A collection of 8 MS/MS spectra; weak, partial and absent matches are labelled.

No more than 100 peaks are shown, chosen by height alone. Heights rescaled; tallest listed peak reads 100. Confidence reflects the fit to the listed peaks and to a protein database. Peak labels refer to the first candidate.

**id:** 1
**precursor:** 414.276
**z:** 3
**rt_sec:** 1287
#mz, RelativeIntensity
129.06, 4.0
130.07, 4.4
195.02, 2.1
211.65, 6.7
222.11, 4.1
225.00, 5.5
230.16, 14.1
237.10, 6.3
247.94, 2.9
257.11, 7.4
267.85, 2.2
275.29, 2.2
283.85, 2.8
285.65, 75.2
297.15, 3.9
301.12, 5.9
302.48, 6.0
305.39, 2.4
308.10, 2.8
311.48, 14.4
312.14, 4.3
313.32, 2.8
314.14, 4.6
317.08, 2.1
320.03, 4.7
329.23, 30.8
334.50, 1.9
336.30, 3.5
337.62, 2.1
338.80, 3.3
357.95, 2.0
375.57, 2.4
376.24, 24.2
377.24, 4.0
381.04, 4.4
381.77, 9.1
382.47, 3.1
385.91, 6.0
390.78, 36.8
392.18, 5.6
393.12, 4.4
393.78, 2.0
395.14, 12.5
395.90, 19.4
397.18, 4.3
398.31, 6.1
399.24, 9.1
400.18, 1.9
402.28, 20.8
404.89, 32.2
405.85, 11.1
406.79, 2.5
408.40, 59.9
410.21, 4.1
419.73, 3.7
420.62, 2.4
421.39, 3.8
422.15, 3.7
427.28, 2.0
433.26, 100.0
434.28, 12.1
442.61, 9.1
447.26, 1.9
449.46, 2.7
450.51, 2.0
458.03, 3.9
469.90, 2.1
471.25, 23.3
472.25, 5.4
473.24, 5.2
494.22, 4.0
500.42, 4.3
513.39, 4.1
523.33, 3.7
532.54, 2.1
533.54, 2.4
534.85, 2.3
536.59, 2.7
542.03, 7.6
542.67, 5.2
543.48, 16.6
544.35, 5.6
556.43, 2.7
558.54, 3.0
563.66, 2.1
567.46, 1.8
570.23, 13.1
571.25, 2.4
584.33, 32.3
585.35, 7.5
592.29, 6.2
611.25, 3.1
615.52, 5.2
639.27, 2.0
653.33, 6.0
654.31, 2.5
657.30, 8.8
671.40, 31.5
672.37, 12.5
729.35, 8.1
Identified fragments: 376.24 is y1 +K[TMT6plex], 433.26 is y2 +G, 570.23 is y3 +H, 285.65 is y3++, 657.30 is y4 +S, 329.23 is y4++, 442.61 is y6++ +LL, 471.25 is b2 +K[TMT6plex]L, 584.33 is b3 +L, 671.40 is b4 +S, 404.89 is b5++ +H, 395.90 is b5-H2O++, 408.40 is p-H2O+++, 377.24 is y1 M+1, 434.28 is y2 M+1, 472.25 is b2 M+1, 571.25 is y3 M+1, 585.35 is b3 M+1, 672.37 is b4 M+1
Call: K[TMT6plex]LLSHGK[TMT6plex] 0.75; or [TMT6plex]-KLLSHGK[TMT6plex] 0.10
Protein match: Large ribosomal subunit protein eL6 (RPL6, Q02878)

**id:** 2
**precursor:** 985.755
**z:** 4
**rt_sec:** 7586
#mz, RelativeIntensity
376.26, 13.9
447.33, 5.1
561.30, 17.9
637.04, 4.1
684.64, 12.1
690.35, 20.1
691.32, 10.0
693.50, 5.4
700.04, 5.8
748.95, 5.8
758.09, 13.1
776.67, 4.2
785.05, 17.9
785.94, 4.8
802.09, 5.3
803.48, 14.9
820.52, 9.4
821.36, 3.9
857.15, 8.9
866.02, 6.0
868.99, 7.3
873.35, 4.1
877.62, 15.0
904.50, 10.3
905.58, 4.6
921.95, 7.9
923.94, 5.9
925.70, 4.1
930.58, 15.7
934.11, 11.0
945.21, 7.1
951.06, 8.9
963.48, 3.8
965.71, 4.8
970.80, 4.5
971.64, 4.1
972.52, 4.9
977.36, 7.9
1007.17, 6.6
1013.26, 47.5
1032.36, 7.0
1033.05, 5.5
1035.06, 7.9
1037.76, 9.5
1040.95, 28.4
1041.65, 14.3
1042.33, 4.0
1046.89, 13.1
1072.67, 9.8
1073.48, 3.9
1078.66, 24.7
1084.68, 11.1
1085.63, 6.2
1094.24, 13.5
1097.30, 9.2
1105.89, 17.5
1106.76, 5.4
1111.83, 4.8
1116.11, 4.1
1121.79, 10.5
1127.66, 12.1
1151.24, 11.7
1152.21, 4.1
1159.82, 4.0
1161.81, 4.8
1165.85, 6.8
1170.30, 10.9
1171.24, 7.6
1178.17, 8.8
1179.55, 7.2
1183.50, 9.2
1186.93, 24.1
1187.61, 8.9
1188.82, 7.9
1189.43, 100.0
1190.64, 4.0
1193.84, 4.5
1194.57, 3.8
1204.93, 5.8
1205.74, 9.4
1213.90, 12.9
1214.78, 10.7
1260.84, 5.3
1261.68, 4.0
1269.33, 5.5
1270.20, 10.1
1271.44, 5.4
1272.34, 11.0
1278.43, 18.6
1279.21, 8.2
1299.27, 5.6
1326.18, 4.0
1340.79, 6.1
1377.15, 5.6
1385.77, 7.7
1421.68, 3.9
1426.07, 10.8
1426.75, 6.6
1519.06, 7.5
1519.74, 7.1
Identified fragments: 376.26 is y1 +K[TMT6plex], 447.33 is y2 +A, 561.30 is y3 +N, 690.35 is y4 +E, 803.48 is y5 +L, 904.50 is y6 +T, 785.05 is y12++, 820.52 is y13++ +A, 877.62 is y14++ +N, 934.11 is y15++ +L, 1040.95 is y17++ +VD, 1105.89 is y18++ +E, 1170.30 is y19++ +E, 1213.90 is y20++ +S, 1278.43 is y21++ +E, 873.35 is b5, 972.52 is b6 +V, 1385.77 is b10, 758.09 is b11++ +E, 930.58 is b14++ +SEE, 1037.76 is b16++ +VD, 1094.24 is b17++ +L, 1151.24 is b18++ +N, 1186.93 is b19++ +A, 1426.07 is b24++, 951.06 is b24+++, 1013.26 is b25+++ +W, 1187.61 is y8-NH3, 691.32 is y4 M+1, 905.58 is y6 M+1
Call: K[TMT6plex]EEQEVQATLESEEVDLNAGLHGNWTLENAK[TMT6plex] 0.85; or [TMT6plex]-KEEQEVQATLESEEVDLNAGLHGNWTLENAK[TMT6plex] 0.10
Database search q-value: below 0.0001; Protein match: ATP-dependent RNA helicase A (DHX9, Q08211)

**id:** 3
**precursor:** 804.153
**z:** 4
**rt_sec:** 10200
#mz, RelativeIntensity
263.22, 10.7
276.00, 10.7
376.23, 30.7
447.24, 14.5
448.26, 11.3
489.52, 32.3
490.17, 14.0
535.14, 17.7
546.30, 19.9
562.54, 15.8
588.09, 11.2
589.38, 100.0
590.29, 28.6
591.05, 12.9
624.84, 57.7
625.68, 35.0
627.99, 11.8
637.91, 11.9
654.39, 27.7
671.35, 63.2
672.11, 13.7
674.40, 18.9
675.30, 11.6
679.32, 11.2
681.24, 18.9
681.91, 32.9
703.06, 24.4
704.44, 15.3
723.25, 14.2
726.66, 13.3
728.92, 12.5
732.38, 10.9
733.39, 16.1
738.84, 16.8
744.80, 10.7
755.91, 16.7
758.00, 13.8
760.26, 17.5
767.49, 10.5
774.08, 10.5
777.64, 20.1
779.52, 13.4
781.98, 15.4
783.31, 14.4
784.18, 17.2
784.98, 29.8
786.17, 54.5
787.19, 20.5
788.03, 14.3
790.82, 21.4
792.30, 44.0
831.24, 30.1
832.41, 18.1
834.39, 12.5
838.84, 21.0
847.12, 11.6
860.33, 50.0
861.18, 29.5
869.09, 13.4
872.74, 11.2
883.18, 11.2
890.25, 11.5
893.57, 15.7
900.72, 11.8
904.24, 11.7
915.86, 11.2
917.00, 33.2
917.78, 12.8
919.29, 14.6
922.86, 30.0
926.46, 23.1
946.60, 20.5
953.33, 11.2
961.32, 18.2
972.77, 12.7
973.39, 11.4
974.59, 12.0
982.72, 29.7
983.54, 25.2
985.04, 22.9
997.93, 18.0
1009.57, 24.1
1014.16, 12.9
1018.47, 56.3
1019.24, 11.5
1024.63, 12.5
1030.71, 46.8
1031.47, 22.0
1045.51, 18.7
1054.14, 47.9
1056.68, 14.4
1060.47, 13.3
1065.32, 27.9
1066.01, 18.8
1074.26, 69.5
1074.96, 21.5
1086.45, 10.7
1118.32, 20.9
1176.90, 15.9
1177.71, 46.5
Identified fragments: 447.24 is y4, 546.30 is y5 +V, 674.40 is y6 +Q, 860.33 is y7 +W, 869.09 is y14++, 926.46 is y15++ +D, 1018.47 is y17++ +AL, 1054.14 is y18++ +A, 535.14 is b3 +[TMT6plex]-GFT, 831.24 is b6 +PAQ, 1014.16 is b16++, 832.41 is b6 M+1, 861.18 is y7 M+1
Call: [TMT6plex]-GFTPAQFQAALDEYEELNVWQVNASR as its M+1 isotope 0.99
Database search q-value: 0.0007; Protein match: DNA replication licensing factor MCM7 (MCM7, P33993)

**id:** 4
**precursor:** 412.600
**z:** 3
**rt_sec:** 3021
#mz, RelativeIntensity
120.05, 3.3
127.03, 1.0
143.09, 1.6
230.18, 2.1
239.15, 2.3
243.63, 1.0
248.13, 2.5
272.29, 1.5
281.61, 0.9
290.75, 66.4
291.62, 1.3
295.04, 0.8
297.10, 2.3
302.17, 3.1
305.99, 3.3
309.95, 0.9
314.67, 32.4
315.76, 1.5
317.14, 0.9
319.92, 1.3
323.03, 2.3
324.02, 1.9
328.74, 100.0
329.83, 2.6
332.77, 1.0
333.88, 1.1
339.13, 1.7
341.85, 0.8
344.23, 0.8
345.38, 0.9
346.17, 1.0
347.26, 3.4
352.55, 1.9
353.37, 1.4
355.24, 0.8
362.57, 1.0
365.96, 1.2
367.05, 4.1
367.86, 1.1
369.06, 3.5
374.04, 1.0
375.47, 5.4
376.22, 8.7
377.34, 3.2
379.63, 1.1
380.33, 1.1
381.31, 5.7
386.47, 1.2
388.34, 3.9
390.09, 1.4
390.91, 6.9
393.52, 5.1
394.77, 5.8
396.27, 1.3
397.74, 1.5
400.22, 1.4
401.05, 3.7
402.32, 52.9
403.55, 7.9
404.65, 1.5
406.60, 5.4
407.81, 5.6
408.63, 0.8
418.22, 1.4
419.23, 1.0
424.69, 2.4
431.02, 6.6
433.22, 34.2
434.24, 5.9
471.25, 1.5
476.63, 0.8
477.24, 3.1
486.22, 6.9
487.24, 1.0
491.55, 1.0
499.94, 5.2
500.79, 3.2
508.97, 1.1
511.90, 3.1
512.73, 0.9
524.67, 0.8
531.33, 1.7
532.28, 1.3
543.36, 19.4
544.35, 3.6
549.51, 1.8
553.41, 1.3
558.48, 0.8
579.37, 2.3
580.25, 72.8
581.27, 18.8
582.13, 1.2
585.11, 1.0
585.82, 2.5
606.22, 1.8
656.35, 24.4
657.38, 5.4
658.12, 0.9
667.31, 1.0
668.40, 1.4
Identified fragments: 376.22 is y1 +K[TMT6plex], 433.22 is y2 +G, 580.25 is y3 +F, 290.75 is y3++, 347.26 is y4++ +I, 486.22 is b2 +K[TMT6plex]Q, 543.36 is b3 +G, 656.35 is b4 +I, 328.74 is b4++, 402.32 is b5++ +F, 120.05 is Imm-F, 377.34 is y1 M+1, 434.24 is y2 M+1, 487.24 is b2 M+1, 544.35 is b3 M+1, 581.27 is y3 M+1, 657.38 is b4 M+1
Call: K[TMT6plex]QGIFGK[TMT6plex] 0.80

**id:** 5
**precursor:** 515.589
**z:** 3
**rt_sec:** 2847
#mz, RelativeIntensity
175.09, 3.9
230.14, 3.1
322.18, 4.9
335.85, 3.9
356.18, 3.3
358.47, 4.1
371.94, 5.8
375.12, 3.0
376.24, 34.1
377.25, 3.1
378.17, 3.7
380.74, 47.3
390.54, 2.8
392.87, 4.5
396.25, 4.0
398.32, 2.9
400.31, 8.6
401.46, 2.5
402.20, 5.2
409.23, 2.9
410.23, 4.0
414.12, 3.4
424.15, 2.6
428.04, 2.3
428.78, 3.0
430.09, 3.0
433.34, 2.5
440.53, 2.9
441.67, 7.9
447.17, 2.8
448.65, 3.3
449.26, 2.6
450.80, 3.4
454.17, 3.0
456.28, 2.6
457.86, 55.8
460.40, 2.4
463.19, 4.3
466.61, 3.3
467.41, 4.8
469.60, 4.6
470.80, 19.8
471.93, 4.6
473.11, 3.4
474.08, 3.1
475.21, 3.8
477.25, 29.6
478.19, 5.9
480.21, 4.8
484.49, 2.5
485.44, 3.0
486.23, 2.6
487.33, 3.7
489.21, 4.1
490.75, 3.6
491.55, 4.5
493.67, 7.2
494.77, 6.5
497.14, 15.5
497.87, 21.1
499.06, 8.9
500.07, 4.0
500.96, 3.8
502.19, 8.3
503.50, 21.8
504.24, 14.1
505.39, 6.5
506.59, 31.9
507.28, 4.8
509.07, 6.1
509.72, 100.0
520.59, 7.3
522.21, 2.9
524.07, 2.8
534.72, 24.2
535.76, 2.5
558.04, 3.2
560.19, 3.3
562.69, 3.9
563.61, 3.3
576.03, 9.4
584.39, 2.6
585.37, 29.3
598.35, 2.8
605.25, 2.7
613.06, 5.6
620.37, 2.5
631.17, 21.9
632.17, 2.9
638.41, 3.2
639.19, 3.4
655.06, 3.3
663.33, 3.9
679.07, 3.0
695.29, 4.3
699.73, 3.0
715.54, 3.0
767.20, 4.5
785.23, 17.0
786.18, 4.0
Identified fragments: 376.24 is y1 +K[TMT6plex], 477.25 is y2 +T, 663.33 is y3 +W, 380.74 is y4++ +P, 457.86 is y6++ +PG, 502.19 is b4, 631.17 is b5 +E, 785.23 is b7 +PG, 534.72 is b9++ +PW, 585.37 is b10++ +T, 400.31 is y5-H2O++, 509.72 is p-H2O+++, 377.25 is y1 M+1, 478.19 is y2 M+1, 632.17 is b5 M+1, 786.18 is b7 M+1
Call: RDDDEPGPWTK[TMT6plex] 0.99
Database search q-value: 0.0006; Protein match: E3 ubiquitin-protein ligase UHRF1 (UHRF1, Q96T88)

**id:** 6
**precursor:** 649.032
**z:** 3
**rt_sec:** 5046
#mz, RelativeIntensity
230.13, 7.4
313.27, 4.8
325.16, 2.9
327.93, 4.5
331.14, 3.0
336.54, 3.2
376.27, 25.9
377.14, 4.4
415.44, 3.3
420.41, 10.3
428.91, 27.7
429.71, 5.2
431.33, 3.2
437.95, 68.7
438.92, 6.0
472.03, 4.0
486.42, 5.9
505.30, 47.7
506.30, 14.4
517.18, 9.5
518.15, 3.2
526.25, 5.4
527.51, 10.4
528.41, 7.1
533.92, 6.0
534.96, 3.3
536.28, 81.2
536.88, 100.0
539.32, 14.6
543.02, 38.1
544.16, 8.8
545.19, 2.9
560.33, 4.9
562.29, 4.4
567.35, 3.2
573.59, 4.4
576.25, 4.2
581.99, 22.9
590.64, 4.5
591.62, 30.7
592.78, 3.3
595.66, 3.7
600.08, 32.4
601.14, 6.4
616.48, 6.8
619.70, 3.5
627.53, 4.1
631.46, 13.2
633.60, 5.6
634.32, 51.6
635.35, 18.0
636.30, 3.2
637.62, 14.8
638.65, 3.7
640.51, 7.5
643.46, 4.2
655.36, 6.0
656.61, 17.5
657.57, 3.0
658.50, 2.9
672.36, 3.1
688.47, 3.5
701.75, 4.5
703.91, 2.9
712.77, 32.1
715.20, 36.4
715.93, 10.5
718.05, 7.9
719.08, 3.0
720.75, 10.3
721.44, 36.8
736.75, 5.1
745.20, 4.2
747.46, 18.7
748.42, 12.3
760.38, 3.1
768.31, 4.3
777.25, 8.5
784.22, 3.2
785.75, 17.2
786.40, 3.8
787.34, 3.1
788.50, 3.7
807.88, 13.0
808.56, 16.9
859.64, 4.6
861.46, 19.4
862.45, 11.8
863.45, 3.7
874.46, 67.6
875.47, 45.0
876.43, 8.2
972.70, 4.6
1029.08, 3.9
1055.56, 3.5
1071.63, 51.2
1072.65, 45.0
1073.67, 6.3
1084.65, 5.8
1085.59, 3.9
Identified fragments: 376.27 is y1 +K[TMT6plex], 505.30 is y2 +E, 634.32 is y3 +E, 747.46 is y4 +L, 861.46 is y5 +N, 1071.63 is y7 +PL, 536.28 is y7++, 715.20 is y8++ +K[TMT6plex], 807.88 is y9++ +W, 539.32 is y9+++, 581.99 is y10+++ +Q, 331.14 is b3 +SDQ, 517.18 is b4 +W, 874.46 is b5 +K[TMT6plex], 437.95 is b5++, 1084.65 is b7 +PL, 543.02 is b7++, 600.08 is b8++ +N, 656.61 is b9++ +L, 720.75 is b10++ +E, 785.75 is b11++ +E, 527.51 is y7-H2O++, 377.14 is y1 M+1, 506.30 is y2 M+1, 518.15 is b4 M+1, 635.35 is y3 M+1, 862.45 is y5 M+1, 875.47 is b5 M+1, 1085.59 is b7 M+1
Call: SDQWK[TMT6plex]PLNLEEK[TMT6plex] 0.99
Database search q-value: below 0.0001; Protein match: Eukaryotic translation initiation factor 4 gamma 1 (EIF4G1, Q04637)

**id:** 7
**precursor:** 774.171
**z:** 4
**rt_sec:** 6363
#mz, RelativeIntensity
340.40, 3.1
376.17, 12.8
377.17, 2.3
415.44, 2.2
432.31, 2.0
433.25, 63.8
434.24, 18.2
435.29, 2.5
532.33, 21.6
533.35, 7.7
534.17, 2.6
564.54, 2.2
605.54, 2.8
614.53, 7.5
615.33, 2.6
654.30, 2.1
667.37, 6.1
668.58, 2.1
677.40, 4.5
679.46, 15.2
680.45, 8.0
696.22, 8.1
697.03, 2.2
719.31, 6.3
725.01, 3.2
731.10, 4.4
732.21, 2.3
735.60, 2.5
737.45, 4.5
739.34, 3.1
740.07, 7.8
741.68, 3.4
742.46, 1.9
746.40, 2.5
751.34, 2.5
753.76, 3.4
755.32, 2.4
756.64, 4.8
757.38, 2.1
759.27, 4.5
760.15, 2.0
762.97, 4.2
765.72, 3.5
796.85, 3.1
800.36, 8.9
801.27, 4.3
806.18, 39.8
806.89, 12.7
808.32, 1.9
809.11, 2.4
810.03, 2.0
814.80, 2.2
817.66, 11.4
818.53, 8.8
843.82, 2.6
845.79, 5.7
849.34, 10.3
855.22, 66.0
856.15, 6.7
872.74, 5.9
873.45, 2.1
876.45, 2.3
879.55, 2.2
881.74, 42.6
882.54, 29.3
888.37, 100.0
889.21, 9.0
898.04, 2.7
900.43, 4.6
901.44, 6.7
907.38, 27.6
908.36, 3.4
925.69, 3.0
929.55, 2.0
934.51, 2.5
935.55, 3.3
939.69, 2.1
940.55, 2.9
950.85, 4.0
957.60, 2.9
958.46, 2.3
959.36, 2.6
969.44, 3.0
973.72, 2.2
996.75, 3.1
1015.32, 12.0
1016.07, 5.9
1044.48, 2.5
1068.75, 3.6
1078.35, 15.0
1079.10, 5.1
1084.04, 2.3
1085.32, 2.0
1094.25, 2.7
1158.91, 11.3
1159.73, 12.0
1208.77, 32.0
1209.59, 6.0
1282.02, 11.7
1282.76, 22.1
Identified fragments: 376.17 is y1 +K[TMT6plex], 433.25 is y2 +G, 532.33 is y3 +V, 679.46 is y4 +F, 907.38 is y6 +EV, 696.22 is b11++, 817.66 is b14++ +SGV, 881.74 is b15++ +Q, 1015.32 is b18++ +PGI, 1158.91 is b21++ +GTE, 1282.02 is b23++ +VF, 377.17 is y1 M+1, 434.24 is y2 M+1, 680.45 is y4 M+1, 908.36 is y6 M+1
Call: K[TMT6plex]YGGPPPDSVYSGVQPGIGTEVFVGK[TMT6plex] 0.85; or [TMT6plex]-KYGGPPPDSVYSGVQPGIGTEVFVGK[TMT6plex] 0.15
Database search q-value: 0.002; Protein match: Heterogeneous nuclear ribonucleoprotein R (HNRNPR, O43390)

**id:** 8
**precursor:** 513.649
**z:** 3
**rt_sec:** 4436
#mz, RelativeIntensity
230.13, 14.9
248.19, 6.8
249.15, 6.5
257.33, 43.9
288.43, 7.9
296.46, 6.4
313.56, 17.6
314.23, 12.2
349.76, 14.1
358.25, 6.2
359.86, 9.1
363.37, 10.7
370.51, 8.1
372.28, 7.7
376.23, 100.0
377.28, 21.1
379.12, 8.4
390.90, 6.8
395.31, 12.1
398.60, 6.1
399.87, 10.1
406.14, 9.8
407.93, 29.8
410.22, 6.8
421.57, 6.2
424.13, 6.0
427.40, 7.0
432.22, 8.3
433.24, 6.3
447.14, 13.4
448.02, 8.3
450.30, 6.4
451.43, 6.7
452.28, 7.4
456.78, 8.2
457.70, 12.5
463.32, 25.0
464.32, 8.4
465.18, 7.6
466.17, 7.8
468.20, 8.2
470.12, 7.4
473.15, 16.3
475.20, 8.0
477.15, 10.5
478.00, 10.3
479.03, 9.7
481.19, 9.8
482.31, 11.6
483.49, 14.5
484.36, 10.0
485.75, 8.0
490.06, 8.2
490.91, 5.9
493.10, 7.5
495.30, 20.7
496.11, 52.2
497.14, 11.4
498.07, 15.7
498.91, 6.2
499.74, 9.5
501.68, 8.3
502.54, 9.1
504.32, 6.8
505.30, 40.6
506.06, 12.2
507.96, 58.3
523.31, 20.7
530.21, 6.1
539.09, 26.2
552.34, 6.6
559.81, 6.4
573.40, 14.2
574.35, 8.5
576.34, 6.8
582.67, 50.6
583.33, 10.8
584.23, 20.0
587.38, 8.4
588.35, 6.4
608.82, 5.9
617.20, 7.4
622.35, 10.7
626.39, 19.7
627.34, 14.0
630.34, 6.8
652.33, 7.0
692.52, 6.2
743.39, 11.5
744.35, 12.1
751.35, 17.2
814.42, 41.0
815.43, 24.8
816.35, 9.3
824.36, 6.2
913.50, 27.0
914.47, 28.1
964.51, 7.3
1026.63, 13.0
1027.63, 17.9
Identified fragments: 376.23 is y1 +K[TMT6plex], 257.33 is y2++ +H, 626.39 is y3 +L, 630.34 is b4, 743.39 is b5 +I, 372.28 is b5++, 814.42 is b6 +A, 407.93 is b6++, 913.50 is b7 +V, 1026.63 is b8 +L, 582.67 is b9++ +H, 358.25 is y1-H2O, 495.30 is y2-H2O, 363.37 is b5-H2O++ or y4++, 573.40 is b3 or b9-H2O++, 507.96 is p-H2O+++, 377.28 is y1 M+1, 815.43 is b6 M+1
Call: [TMT6plex]-EVN[Deamidated]GIAVLHK[TMT6plex] 0.95
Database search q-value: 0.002; Protein match: MAGUK p55 subfamily member 3 (MPP3, Q13368)

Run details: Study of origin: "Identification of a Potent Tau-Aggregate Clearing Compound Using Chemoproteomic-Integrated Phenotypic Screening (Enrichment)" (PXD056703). Species: Homo sapiens. The sample: strain: SH-SY5Y; material: cell lysate; extract: streptavidin enrichment of probe-labelled proteins. enzyme=trypsin. Mass spectrometer Orbitrap Fusion Lumos, fragmentation CID. MS2 resolution: low (0.5 m/z tolerance).